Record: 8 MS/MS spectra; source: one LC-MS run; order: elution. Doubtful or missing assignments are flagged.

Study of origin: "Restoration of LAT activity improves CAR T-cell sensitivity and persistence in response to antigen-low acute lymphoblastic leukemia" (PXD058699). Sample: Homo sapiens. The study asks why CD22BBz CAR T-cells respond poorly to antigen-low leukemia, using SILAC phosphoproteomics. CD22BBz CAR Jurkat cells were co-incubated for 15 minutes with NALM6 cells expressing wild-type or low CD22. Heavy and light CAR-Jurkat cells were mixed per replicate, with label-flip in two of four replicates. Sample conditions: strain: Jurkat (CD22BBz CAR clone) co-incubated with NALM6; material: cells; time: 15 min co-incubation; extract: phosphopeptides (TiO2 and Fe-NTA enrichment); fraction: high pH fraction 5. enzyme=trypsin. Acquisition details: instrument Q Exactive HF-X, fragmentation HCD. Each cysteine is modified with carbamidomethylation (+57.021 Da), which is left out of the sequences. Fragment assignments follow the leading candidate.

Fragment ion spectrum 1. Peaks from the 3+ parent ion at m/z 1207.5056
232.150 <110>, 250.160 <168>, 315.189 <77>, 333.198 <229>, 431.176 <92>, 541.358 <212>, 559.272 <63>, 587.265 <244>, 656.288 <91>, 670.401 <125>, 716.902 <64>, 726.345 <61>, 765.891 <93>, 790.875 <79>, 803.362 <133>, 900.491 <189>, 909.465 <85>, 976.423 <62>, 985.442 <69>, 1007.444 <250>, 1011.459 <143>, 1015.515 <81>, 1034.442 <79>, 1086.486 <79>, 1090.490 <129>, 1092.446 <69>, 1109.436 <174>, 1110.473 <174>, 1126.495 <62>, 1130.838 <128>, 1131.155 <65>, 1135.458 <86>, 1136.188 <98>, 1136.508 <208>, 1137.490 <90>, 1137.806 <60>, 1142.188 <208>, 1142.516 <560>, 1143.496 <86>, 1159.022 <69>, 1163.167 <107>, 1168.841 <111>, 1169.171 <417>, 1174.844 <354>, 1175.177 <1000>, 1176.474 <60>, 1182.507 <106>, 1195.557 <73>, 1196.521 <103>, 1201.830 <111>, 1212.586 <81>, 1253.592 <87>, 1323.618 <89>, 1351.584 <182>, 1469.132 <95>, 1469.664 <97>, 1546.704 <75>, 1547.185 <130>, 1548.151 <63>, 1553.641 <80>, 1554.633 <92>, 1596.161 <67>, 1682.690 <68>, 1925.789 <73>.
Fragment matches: y(5) = 541.358, y(6) +E = 670.401, y(8) +TE = 900.491, y(9) +D = 1015.515, y(10) +S(ph) = 1182.507, y(17) 2+ = 1034.442, y(19) 2+ +SD = 1135.458, b(3) +R(+6)S(ph)T = 431.176, b(5) +GV = 587.265, b(8) +SFW = 1007.444, b(11) +TQD = 1351.584, b(13) +SD = 1553.641, b(14) +E = 1682.690, b(16) +NE = 1925.789, y(11)-H3PO4 = 1212.586, y(17)-H3PO4 2+ = 985.442, y(19)-H3PO4 2+ = 1086.486, y(27)-H3PO4 2+ = 1546.704, b(2)-H3PO4 = 232.150, b(3)-H3PO4 = 333.198, b(6)-H2O = 656.288, b(7)-H2O = 803.362, b(8)-H3PO4 = 909.465, b(9)-H2O = 1090.490, b(11)-H3PO4 = 1253.592, a(5) = 559.272, precursor-H3PO4 3+ = 1174.844, precursor-NH3 3+ = 1201.830, precursor-H3PO4 3+ isotope = 1175.177, b(13) isotope = 1554.633
Sequence: R(+6)S(ph)TGVSFWTQDSDENEQEQQS(ph)DTEEGSNK(+4)K(+4)
Posterior probability: 60%
Other possibilities: R(+6)ST(ph)GVSFWTQDSDENEQEQQS(ph)DTEEGSNK(+4)K(+4) - 30%
Neutral mass: 3619.495 Da

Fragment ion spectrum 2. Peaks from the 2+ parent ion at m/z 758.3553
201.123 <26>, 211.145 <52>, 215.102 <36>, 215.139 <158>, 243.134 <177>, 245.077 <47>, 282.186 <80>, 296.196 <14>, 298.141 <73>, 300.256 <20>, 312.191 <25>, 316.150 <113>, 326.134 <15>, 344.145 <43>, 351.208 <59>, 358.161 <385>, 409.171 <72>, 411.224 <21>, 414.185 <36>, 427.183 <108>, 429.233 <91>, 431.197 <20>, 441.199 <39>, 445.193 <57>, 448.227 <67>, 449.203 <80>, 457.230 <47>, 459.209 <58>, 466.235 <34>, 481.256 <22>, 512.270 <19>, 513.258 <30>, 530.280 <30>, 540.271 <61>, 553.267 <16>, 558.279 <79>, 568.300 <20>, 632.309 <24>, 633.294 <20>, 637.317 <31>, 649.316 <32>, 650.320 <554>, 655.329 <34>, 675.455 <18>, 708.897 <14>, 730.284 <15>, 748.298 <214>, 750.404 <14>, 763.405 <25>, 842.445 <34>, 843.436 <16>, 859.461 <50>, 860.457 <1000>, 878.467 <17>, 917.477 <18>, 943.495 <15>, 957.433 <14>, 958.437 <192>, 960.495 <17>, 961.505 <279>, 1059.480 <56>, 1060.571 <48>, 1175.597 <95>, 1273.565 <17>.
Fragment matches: y(2) +TR(+6) = 282.186, y(6) = 748.298, y(7) 2+ +I = 431.197, y(8) +P = 958.437, y(9) +T = 1059.480, b(2) +IE = 243.134, b(3) +D = 358.161, b(4) +V = 457.230, b(5) +T = 558.279, b(6) +P = 655.329, y(3)-H3PO4 = 351.208, y(4)-H3PO4 = 466.235, y(5)-H3PO4 = 553.267, y(6)-H3PO4 = 650.320, y(6)-H2O = 730.284, y(7)-H3PO4 = 763.405, y(8)-H3PO4 = 860.457, y(9)-H3PO4 = 961.505, y(9)-H3PO4 2+ = 481.256, y(10)-H3PO4 = 1060.571, y(11)-H3PO4 = 1175.597, b(5)-H2O = 540.271, b(6)-H2O = 637.317, b(7)-H2O = 750.404, a(2) = 215.139, a(4) = 429.233, a(5) = 530.280, int(VT) = 201.123, int(PI) = 211.145, int(DV) = 215.102, int(ED) = 245.077, int(DVT-H2O) = 298.141, int(TPI) = 312.191, int(DVT) = 316.150, int(EDV-H2O) = 326.134, int(EDV) = 344.145, int(EDVT) = 445.193
Sequence: IEDVTPIPSDS(ph)TR(+6)
Posterior probability: 95%
Mods: phosphorylation on S11 and a heavy SILAC label on R13
Precursor error: -0.0 ppm
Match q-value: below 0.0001
Neutral mass: 1514.696 Da

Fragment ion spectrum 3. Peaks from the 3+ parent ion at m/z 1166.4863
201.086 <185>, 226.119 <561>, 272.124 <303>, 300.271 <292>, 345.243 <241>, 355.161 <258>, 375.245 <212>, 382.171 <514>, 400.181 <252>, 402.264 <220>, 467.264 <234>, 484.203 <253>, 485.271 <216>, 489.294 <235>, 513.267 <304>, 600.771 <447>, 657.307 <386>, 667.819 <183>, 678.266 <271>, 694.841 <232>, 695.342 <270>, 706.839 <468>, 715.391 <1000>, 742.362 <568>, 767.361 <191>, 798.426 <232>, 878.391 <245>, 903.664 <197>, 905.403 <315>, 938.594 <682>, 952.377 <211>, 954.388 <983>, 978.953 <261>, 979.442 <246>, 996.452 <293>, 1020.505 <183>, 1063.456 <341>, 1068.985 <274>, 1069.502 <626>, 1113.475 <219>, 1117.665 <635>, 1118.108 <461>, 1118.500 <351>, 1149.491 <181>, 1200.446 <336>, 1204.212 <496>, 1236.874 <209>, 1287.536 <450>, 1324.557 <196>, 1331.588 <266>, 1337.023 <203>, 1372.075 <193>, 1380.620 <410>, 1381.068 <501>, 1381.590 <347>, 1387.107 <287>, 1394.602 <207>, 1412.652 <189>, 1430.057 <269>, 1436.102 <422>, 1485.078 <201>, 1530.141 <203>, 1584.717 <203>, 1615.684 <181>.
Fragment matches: y(27) 2+ = 1530.141, b(7) = 742.362, b(11) = 1069.502, b(29) 2+ = 1615.684, b(20)-H2O 2+ = 1063.456
Sequence: CSK(+6)GVFGAGQACQAMGNLYHDTCFTCAACSR(+6)
Posterior probability: 25%
Neutral mass: 3496.437 Da

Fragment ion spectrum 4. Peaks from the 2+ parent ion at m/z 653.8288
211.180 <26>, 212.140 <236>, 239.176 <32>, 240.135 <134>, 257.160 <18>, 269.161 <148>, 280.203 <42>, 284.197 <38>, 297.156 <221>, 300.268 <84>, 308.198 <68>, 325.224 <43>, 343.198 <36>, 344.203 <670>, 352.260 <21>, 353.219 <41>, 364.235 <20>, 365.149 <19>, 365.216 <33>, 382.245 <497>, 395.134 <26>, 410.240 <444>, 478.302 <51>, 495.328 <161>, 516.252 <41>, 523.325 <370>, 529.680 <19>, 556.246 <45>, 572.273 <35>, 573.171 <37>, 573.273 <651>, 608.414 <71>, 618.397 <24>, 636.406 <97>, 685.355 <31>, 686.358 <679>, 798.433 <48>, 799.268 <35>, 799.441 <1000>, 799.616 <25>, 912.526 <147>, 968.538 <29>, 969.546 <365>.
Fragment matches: y(2) +YR(+6) = 344.203, y(4) +GD = 516.252, y(5) +G = 573.273, y(6) +L = 686.358, y(7) +L = 799.441, y(8) +I = 912.526, y(9) +G = 969.546, b(4) = 395.134, y(5)-NH3 = 556.246, b(3)-H3PO4 = 240.135, b(4)-H3PO4 = 297.156, b(5)-H3PO4 = 410.240, b(6)-H3PO4 = 523.325, b(7)-H3PO4 = 636.406, int(LGI) = 284.197
Sequence: GS(ph)LGILLGGDYR(+6)
Posterior probability: 99%
Mods: phosphorylation on S2 and a heavy SILAC label on R12
Precursor error: +0.4 ppm
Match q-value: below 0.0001
Neutral mass: 1305.643 Da

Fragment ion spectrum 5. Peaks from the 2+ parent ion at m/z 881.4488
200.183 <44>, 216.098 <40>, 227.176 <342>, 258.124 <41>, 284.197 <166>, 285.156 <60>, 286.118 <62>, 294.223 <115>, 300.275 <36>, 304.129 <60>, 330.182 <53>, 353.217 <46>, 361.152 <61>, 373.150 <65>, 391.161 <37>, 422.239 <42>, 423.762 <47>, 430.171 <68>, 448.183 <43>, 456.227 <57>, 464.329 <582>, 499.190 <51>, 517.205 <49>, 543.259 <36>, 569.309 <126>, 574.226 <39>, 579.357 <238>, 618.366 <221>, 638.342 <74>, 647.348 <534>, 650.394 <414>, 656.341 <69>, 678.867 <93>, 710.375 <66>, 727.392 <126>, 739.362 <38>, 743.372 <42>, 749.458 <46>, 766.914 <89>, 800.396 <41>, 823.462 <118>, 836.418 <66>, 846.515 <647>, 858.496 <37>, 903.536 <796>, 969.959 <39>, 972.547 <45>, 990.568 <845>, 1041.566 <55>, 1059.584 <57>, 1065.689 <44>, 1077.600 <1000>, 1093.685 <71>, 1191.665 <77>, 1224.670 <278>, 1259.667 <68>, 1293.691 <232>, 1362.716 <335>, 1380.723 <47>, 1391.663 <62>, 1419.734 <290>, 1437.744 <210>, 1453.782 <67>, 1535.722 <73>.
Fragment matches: y(2) +IR(+6) = 294.223, y(4) +GI = 464.329, y(5) +D = 579.357, y(6) +A = 650.394, y(7) +V = 749.458, y(8) +P = 846.515, y(8) 2+ = 423.762, y(9) +G = 903.536, y(10) +S = 990.568, y(11) +S = 1077.600, y(12) +F = 1224.670, y(13) +S(ph) = 1391.663, y(15) +GS = 1535.722, b(2) +LL = 227.176, b(3) +G = 284.197, y(11)-H2O = 1059.584, y(13)-H3PO4 = 1293.691, y(13)-H3PO4 2+ = 647.348, y(14)-H3PO4 = 1380.723, y(15)-H3PO4 = 1437.744, b(4)-H2O = 353.217
Sequence: LLGSS(ph)FSSGPVADGIIR(+6)
Posterior probability: 99%
Mods: phosphorylation on S5 and a heavy SILAC label on R17
Precursor error: +1.4 ppm
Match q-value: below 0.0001
Neutral mass: 1760.883 Da

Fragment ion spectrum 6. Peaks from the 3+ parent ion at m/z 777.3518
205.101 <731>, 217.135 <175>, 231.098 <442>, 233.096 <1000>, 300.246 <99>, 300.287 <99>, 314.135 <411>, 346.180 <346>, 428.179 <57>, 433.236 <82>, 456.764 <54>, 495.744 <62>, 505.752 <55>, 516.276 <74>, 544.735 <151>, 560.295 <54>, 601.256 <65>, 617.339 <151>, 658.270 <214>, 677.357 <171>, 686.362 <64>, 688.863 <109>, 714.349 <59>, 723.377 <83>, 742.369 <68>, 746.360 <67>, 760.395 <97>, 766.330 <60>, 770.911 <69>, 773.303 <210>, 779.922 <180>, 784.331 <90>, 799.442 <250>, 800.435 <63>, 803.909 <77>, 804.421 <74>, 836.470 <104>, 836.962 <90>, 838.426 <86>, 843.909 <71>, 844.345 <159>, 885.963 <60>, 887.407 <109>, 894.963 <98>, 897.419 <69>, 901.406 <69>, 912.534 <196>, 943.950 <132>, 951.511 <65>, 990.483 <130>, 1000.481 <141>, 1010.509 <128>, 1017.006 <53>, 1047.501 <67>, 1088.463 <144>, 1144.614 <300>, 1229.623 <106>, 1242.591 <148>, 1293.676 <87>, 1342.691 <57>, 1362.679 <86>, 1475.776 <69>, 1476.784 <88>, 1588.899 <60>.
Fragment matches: nothing assigned
Sequence: no confident match
Neutral mass: 2329.034 Da

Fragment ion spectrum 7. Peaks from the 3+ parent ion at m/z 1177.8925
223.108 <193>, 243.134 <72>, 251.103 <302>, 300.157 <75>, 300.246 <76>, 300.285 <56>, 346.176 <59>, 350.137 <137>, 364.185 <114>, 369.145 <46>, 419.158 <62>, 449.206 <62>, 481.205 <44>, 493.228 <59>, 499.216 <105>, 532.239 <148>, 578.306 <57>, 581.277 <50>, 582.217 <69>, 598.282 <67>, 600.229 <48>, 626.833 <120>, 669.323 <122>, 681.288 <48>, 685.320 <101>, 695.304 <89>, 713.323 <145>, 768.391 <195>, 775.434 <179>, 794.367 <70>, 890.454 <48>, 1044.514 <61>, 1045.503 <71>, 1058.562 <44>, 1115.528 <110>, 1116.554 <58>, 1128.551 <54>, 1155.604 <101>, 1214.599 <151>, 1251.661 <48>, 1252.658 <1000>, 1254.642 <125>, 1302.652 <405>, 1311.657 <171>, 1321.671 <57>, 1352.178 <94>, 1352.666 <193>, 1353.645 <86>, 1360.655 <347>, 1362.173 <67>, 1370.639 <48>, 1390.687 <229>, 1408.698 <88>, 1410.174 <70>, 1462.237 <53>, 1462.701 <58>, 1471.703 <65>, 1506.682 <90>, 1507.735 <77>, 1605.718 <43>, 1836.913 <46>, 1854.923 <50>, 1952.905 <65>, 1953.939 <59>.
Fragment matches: y(6) = 775.434, y(7) +D = 890.454, y(9) +PA = 1058.562, y(10) +P = 1155.604, y(10) 2+ = 578.306, y(11) +P = 1252.658, y(11) 2+ = 626.833, y(13) +SS(ph) = 1506.682, y(17) = 1952.905, y(25) 2+ = 1360.655, y(26) 2+ +V = 1410.174, b(2) +SY = 251.103, b(3) +I = 364.185, b(4) +E = 493.228, b(6) +GY = 713.323, y(12)-H3PO4 = 1321.671, y(13)-H3PO4 = 1408.698, y(17)-H3PO4 = 1854.923, y(25)-H3PO4 2+ = 1311.657, b(3)-H2O = 346.176, b(5)-H2O = 532.239, b(6)-H2O = 695.304, b(7)-H2O = 794.367, b(14)-H2O = 1462.701, a(2) = 223.108, a(6) = 685.320, int(IE) = 243.134, int(IEG) = 300.157, int(EGY) = 350.137, int(EGYV) = 449.206, int(PSQAD) = 499.216, int(PSQADV) = 598.282
Sequence: SYIEGYVPSQADVAVFEAVSS(ph)PPPADLCHALR(+6)
Posterior probability: 85%
Mods: phosphorylation on S21 and a heavy SILAC label on R32
Precursor error: +0.9 ppm
Neutral mass: 3530.656 Da

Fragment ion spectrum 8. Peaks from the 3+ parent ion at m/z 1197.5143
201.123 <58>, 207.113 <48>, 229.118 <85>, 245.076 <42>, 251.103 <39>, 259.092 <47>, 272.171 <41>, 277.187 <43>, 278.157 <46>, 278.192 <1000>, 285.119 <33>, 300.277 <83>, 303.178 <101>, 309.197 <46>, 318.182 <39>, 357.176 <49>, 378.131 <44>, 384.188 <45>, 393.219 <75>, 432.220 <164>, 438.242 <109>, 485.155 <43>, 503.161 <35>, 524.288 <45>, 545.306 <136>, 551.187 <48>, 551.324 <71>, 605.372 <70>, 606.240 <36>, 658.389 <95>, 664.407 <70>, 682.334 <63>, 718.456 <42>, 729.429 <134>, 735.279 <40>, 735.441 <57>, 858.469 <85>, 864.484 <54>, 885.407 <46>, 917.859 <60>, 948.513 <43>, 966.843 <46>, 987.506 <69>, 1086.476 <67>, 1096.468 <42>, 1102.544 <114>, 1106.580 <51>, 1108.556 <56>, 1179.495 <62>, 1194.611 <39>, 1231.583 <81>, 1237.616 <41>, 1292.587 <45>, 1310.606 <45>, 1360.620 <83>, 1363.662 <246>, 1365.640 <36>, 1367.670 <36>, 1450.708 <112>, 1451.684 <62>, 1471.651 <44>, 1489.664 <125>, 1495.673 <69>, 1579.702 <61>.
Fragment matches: y(2) +PR(+6) = 278.192, y(3) +D = 393.219, y(5) +LV = 605.372, y(6) +L = 718.456, y(8) +DD = 948.513, y(10) +SA = 1106.580, y(12) +PC = 1363.662, y(12) 2+ = 682.334, y(13) +S = 1450.708, b(3)-H3PO4 = 285.119, b(4)-H3PO4 = 384.188, b(5)-H3PO4 = 551.187, b(10)-H3PO4 = 1096.468, b(12)-H3PO4 = 1310.606
Sequence: S(ph)QSVS(ph)PTSFLTISNEGSEESPCSADDLLVDPR(+6)
Posterior probability: 50%
Other possibilities: SQS(ph)VS(ph)PTSFLTISNEGSEESPCSADDLLVDPR(+6) - 15%; S(ph)QSVSPTS(ph)FLTISNEGSEESPCSADDLLVDPR(+6) - 5%
Neutral mass: 3589.521 Da